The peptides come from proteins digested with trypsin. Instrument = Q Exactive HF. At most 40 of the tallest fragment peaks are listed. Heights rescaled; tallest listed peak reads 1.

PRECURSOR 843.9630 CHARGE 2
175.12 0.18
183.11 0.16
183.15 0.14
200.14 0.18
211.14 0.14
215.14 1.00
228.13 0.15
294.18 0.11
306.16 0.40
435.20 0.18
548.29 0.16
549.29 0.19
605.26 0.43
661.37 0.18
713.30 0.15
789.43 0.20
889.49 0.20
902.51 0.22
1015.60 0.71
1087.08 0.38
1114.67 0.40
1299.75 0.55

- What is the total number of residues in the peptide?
  It contains 16 residues.

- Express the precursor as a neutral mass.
  In daltons, 1685.911, from (m/z − 1.00728) × 2.

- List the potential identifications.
  AAGSTGQVLLQLLEMR 0.99

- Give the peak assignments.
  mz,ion
175.12,y1+
200.14,internal QV-CO
228.13,internal QV
306.16,y2+
435.20,y3+
548.29,y4+
661.37,y5+
789.43,y6+
902.51,y7+
1015.60,y8+
1114.67,y9+
1299.75,y11+